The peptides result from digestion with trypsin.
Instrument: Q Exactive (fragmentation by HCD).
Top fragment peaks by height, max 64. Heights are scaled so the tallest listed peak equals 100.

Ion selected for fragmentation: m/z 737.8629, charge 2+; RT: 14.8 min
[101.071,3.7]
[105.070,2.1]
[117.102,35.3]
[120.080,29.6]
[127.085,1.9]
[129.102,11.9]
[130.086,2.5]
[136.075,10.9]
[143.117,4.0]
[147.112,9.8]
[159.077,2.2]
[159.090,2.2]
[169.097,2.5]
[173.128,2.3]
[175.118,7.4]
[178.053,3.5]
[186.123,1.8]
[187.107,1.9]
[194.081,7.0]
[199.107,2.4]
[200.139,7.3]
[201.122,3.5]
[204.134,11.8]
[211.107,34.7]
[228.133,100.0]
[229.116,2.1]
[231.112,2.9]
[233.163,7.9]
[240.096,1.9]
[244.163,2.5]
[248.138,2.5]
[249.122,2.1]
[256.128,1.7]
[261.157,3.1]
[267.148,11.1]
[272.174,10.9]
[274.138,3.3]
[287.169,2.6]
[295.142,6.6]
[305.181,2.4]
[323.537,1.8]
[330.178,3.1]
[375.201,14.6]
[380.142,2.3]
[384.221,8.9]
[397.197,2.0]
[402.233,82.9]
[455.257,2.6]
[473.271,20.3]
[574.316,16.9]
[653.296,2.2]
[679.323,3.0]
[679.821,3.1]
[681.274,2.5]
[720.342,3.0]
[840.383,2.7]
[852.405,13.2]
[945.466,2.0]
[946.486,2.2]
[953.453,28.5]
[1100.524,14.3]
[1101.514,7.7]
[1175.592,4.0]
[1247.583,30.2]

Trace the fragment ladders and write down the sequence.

For precursor m/z 737.8629 and charge 2+: neutral mass 1473.711 Da.

For the y series, read from the C-terminus and start from water plus a proton (19.018):
y1 147.112: +128.094 = K
y2 204.134: +57.022 = G
y3 305.181: +101.047 = T
y4 402.233: +97.052 = P
y5 473.271: +71.038 = A
y6 574.316: +101.045 = T
y8 852.405: +278.089 = maybe D + Y, or F + M, or M + M(+15.99); order not shown
y9 953.453: +101.048 = T
y10 1100.524: +147.071 = F
y11 1247.583: +147.059 = F
Between the last y ion and the whole peptide (MH+): 227.14 = maybe A + R, or L/I + N, or Q + V; order not shown

With a proton (1.007) as the starting point, the b ladder from the N-terminus reads:
b2 228.133: +227.126 = maybe A + R, or L/I + N, or Q + V; order not shown
b3 375.201: +147.068 = F

Together the steps give <227.126>FFT<278.089>TAPTGK, with each open stretch written as its mass.

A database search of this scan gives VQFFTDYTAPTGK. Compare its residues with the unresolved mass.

The gap of 227.126 is VQ, calculated 227.127.
The gap of 278.089 is DY, calculated 278.090.
The whole peptide comes to 1473.714 Da, against 1473.711 measured.

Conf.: 0.99
Peak assignments: 147.112 (y1 +K), 204.134 (y2 +G), 305.181 (y3 +T), 402.233 (y4 +P), 473.271 (y5 +A), 574.316 (y6 +T), 852.405 (y8 +DY), 953.453 (y9 +T), 1100.524 (y10 +F), 1247.583 (y11 +F), 228.133 (b2 +VQ), 375.201 (b3 +F), 129.102 (y1-18), 130.086 (y1-17), 186.123 (y2-18), 187.107 (y2-17), 287.169 (y3-18), 384.221 (y4-18), 455.257 (y5-18), 679.323 (y12-18^2), 211.107 (b2-17), 200.139 (a2), 159.077 (int(TG)), 169.097 (int(AP)), 199.107 (int(PT)), 231.112 (int(FT-18)), 249.122 (int(FT)), 256.128 (int(PTG)), 267.148 (int(FF-28)), 295.142 (int(FF)), 380.142 (int(TDY)), 101.071 (imm(Q)), 120.080 (imm(F)), 136.075 (imm(Y)), 679.821 (y12-18^2+i)